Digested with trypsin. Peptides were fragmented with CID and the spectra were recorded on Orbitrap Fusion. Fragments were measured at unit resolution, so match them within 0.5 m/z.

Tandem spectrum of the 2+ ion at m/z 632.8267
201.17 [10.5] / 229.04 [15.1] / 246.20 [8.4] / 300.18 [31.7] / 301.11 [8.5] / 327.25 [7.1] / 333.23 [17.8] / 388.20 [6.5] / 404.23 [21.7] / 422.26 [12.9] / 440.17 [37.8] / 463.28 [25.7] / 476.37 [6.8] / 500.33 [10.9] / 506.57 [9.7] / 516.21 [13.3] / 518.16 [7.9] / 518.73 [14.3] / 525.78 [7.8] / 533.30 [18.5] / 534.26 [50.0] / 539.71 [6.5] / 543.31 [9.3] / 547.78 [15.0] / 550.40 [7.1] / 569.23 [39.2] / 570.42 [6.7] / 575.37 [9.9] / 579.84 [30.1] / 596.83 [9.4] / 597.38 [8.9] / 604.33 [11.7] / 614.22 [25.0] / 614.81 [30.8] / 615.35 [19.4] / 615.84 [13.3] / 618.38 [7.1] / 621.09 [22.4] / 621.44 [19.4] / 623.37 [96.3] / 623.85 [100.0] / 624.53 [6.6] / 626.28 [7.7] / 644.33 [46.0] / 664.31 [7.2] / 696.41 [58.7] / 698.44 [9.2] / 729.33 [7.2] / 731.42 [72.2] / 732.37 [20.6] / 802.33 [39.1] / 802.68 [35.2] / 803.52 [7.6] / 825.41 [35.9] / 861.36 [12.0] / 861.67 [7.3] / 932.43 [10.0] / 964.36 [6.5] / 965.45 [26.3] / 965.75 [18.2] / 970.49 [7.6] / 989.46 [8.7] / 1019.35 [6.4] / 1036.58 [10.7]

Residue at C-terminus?
Arginine, R.

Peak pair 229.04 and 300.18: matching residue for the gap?
The residue matching the gap of 71.14 is alanine (A), residue mass 71.04.

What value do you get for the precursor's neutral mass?
1263.639 Da, where the mass equals 2 times (m/z − 1.00728).

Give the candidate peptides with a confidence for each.
DLAYASPATVTR
P(correct): 0.99
Lower-ranked matches: n/a

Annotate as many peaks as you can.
{"201.17": "a2", "229.04": "b2", "300.18": "b3", "463.28": "b4", "476.37": "y4", "516.21": "b5-H2O", "518.73": "y10++", "534.26": "b5", "575.37": "y11++", "621.44": "b6", "623.85": "precursor-H2O++", "626.28": "y6-H2O", "644.33": "y6", "731.42": "y7", "732.37": "y7 isotope", "802.33": "y8", "965.45": "y9", "989.46": "b10", "1036.58": "y10"}

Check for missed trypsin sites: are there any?
The peptide contains none.

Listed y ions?
y4, y6, y7, y8, y9, y10 and y11.